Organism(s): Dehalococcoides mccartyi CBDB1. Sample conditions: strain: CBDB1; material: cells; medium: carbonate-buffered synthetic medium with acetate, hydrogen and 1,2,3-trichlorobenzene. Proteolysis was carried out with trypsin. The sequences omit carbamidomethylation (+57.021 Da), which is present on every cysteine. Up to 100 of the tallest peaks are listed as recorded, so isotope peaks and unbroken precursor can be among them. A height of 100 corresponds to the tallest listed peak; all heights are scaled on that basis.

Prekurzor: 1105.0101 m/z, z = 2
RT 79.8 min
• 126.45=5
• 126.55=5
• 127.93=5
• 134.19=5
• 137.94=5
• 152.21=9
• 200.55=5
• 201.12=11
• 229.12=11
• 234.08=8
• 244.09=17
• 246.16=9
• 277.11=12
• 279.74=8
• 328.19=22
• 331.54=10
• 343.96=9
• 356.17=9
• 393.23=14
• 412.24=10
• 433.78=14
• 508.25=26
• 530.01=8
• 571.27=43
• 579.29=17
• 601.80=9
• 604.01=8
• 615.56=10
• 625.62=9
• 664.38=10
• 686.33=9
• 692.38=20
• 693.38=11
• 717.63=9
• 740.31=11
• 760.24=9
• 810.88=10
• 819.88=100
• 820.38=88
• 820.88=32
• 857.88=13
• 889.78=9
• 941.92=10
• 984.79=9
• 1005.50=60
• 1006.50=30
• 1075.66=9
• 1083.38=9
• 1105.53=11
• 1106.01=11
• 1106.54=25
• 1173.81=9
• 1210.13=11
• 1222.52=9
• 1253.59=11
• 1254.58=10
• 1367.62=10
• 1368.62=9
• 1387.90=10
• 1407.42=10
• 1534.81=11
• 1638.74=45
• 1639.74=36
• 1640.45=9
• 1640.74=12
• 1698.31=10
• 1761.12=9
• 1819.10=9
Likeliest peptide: DLVNEPSSNM[Oxidation]TPTDLADFAR, probability 99%
Modified residues: oxidation on M10; Intensity explained: 60%; Source protein: Probable cytosol aminopeptidase (pepA, A0A916NZ26); Residues: 185-204; Order taken from the database: D1-L2, N4-E5, P6-S8, M10-T11, P12-D14, A19-R20
Peak labels: 201.12 a(2), 229.12 b(2), 244.09 int NE, 246.16 y(2), 328.19 b(3), 393.23 y(3), 508.25 y(4), 571.27 b(5), 579.29 y(5), 692.38 y(6), 693.38 y(6) iso1, 810.88 y(15)-H2O^2, 819.88 y(15)^2, 820.38 y(15)^2 iso1, 820.88 y(15)^2 iso2, 1005.50 y(9), 1006.50 y(9) iso1, 1253.59 y(11), 1367.62 y(12), 1368.62 y(12) iso1, 1638.74 y(15), 1639.74 y(15) iso1, 1640.74 y(15) iso2